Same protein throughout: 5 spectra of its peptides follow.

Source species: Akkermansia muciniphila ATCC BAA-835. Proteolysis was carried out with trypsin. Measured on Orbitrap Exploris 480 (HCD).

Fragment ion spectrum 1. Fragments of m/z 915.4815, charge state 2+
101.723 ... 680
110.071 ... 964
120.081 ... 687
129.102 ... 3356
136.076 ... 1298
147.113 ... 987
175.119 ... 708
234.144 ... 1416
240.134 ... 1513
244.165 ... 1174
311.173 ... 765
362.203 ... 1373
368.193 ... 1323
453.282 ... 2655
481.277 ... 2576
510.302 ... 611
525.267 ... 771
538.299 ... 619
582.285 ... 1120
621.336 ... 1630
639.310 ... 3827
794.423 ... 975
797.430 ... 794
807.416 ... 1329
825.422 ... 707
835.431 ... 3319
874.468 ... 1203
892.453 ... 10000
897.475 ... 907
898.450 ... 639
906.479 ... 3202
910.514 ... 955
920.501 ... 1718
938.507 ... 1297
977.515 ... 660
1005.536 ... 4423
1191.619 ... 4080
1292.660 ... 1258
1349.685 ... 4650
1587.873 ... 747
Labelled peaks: 147.113 is y1 +K, 234.144 is y2 +S, 362.203 is y4 +GA, 525.267 is y5 +Y, 582.285 is y6 +G, 639.310 is y7 +G, 835.431 is y9 +PV, 892.453 is y10 +G, 1005.536 is y11 +L, 1191.619 is y12 +W, 1292.660 is y13 +T, 1349.685 is y14 +G, 240.134 is b2 +[-17.0265]-QK, 311.173 is b3 +A, 368.193 is b4 +G, 481.277 is b5 +I, 538.299 is b6 +G, 825.422 is b8 +TW, 938.507 is b9 +L, 129.102 is y1-18, 621.336 is b7-18, 807.416 is b8-18, 920.501 is b9-18, 977.515 is b10-18, 453.282 is a5, 510.302 is a6, 797.430 is a8, 910.514 is a9, 906.479 is precursor-18(2+), 136.076 is imm(Y)
Peptide matches:
1. [-17.0265]-QKAGIGTWLGPVGGYGASK (almost certain, 99%)

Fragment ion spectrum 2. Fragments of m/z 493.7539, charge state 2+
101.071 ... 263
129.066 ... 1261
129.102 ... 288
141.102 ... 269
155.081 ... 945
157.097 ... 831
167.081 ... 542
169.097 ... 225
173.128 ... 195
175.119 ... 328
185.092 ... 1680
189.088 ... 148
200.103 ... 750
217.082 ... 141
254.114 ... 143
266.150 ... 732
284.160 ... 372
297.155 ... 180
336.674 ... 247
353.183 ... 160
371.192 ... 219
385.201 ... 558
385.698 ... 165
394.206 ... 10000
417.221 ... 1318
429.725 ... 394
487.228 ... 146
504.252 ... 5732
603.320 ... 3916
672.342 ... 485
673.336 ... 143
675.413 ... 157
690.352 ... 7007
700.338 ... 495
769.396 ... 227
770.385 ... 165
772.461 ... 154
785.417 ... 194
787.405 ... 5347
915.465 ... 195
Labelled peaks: 175.119 is y1 +R, 417.221 is y4 +GNA, 504.252 is y5 +S, 603.320 is y6 +V, 690.352 is y7 +S, 787.405 is y8 +P, 394.206 is y8(2+), 429.725 is y9(2+) +A, 915.465 is y10 +G, 129.066 is b2 +AG, 200.103 is b3 +A, 297.155 is b4 +P, 487.228 is y5-17, 672.342 is y7-18, 336.674 is y7-18(2+), 769.396 is y8-18, 770.385 is y8-17, 385.201 is y8-18(2+), 101.071 is a2, 141.102 is internal AP-28, 157.097 is internal PS-28, 167.081 is internal PS-18, 169.097 is internal AP, 185.092 is internal PS, 266.150 is internal PSV-18, 284.160 is internal PSV, 371.192 is internal PSVS
Peptide matches:
1. AGAPSVSGNAR (almost certain, 99%)

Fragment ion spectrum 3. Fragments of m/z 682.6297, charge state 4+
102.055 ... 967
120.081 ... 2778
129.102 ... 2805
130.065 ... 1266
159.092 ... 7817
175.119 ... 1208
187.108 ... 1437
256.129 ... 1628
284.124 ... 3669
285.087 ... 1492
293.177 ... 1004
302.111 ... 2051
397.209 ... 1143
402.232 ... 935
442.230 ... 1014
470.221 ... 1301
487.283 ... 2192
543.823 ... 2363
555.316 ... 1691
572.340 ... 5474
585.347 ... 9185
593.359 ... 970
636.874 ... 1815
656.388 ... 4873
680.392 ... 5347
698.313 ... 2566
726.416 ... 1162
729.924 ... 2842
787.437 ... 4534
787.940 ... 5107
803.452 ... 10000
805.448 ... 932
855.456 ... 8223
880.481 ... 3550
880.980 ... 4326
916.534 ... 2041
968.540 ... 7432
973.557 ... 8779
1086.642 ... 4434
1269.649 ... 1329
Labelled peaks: 175.119 is y1 +R, 585.347 is y5, 293.177 is y5(2+), 656.388 is y6 +A, 803.452 is y7 +F, 402.232 is y7(2+), 916.534 is y8 +I, 973.557 is y9 +G, 487.283 is y9(2+), 1086.642 is y10 +L, 543.823 is y10(2+), 593.359 is y11(2+) +V, 636.874 is y12(2+) +S, 680.392 is y13(2+) +S, 729.924 is y14(2+) +V, 787.437 is y15(2+) +D, 880.481 is y16(2+) +W, 572.340 is b5, 726.416 is b7 +PG, 855.456 is b8 +E, 968.540 is b9 +I, 1269.649 is b11 +WD, 555.316 is b5-17, 187.108 is internal VS, 284.124 is internal PGE, 302.111 is internal WD, 397.209 is internal PGEI, 698.313 is internal PGEIWD, 102.055 is imm(E), 120.081 is imm(F), 159.092 is imm(W), 787.940 is y15(2+) 13C, 880.980 is y16(2+) 13C
Peptide matches:
1. KTTLQPGEIWDVSSVLGIFAPGQKR (almost certain, 99%)

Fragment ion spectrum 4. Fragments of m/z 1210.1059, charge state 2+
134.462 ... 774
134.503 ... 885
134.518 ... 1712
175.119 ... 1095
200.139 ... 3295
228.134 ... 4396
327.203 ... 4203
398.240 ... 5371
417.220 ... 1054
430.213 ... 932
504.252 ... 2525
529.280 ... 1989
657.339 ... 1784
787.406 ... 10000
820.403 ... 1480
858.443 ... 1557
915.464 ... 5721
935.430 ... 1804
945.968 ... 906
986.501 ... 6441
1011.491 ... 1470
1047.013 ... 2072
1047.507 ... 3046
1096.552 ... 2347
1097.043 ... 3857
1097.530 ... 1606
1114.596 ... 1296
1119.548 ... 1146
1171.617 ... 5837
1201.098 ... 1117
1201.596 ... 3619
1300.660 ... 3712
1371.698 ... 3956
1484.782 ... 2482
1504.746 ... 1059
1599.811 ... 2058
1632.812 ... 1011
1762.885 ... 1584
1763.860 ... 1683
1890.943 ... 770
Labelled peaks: 175.119 is y1 +R, 417.220 is y4 +GNA, 504.252 is y5 +S, 787.406 is y8 +PSV, 858.443 is y9 +A, 915.464 is y10 +G, 986.501 is y11 +A, 1114.596 is y12 +K, 1171.617 is y13 +G, 1300.660 is y14 +E, 1371.698 is y15 +A, 1484.782 is y16 +L, 1599.811 is y17 +D, 1762.885 is y18 +Y, 1890.943 is y19 +Q, 945.968 is y19(2+), 1011.491 is y20(2+) +M, 1047.013 is y21(2+) +A, 228.134 is b2 +NI, 327.203 is b3 +V, 398.240 is b4 +A, 529.280 is b5 +M, 657.339 is b6 +Q, 820.403 is b7 +Y, 935.430 is b8 +D, 1119.548 is b10 +LA, 1504.746 is b14, 1632.812 is b16 +GA, 200.139 is a2, 1201.098 is precursor-18(2+), 1201.596 is precursor-17(2+), 430.213 is internal VAMQ, 1047.507 is y21(2+) 13C
Peptide matches:
1. NIVAMQYDLAEGKAGAPSVSGNAR (almost certain, 99%)

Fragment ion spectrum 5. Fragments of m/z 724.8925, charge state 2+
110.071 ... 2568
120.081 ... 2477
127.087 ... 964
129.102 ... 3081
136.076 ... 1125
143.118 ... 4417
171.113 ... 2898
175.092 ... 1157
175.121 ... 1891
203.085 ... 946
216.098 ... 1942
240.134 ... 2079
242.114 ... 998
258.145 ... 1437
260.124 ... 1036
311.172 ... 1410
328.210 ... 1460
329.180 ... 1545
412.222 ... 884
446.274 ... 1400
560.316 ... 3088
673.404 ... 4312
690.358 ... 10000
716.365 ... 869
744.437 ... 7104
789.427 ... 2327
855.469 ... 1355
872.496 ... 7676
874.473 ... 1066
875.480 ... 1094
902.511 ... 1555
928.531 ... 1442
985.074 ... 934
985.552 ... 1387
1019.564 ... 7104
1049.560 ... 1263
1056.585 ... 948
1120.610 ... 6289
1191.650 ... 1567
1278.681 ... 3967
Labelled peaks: 175.121 is y1 +R, 446.274 is y4 +GTL, 560.316 is y5 +N, 673.404 is y6 +L, 744.437 is y7 +A, 872.496 is y8 +Q, 1019.564 is y9 +F, 1120.610 is y10 +T, 1191.650 is y11 +A, 1278.681 is y12 +S, 171.113 is b2 +AV, 258.145 is b3 +S, 329.180 is b4 +A, 855.469 is y8-17, 240.134 is b3-18, 311.172 is b4-18, 412.222 is b5-18, 143.118 is a2, 242.114 is internal SAT-18, 260.124 is internal SAT, 120.081 is imm(F)
Peptide matches:
1. AVSATFQALNGTLR (highly likely, 90%)

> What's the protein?
Enterotoxin (Amuc_0216, B2UMB0).

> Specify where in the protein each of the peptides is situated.
AVSATFQALNGTLR (123-136), NIVAMQYDLAEGKAGAPSVSGNAR (166-189), AGAPSVSGNAR (179-189), KTTLQPGEIWDVSSVLGIFAPGQKR (376-400), QKAGIGTWLGPVGGYGASK (501-519).

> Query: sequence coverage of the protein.
82 of 845 residues (10%).